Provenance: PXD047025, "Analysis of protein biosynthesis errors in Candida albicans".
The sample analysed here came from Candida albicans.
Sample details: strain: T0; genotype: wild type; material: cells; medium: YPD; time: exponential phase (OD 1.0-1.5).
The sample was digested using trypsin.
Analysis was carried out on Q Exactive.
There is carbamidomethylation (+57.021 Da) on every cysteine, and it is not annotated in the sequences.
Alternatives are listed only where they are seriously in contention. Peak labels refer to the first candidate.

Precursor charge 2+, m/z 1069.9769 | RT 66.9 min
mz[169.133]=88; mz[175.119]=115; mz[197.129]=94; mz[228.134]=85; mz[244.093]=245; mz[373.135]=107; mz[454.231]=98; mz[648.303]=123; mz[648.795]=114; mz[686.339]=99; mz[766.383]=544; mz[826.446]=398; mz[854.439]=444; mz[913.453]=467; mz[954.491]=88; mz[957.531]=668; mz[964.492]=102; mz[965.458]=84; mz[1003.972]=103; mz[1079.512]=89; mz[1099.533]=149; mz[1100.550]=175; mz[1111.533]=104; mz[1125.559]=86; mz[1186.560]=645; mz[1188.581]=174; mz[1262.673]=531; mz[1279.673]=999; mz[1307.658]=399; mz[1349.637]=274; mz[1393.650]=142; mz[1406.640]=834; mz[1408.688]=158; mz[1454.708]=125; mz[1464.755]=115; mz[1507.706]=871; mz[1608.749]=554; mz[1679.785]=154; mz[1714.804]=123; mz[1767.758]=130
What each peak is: [(175.12, "y1 +R"), (766.38, "y8"), (913.45, "y9 +F"), (1099.53, "y10 +W"), (1186.56, "y11 +S"), (1349.64, "y12 +Y"), (1406.64, "y13 +G"), (1507.71, "y14 +T"), (1608.75, "y15 +T"), (1679.79, "y16 +A"), (244.09, "b2 +NE"), (373.14, "b3 +E")]
Proposed peptide: NEESATTGYSWFGSGATAFR
Confidence: high, 99%
Formula: C94H131N25O33
Monoisotopic mass: 2137.9341 Da
Matched intensity: 46%
Bond coverage: 12 of 19
Species: Candida albicans
Residues the ladder does not order: N1-E2, G13-F19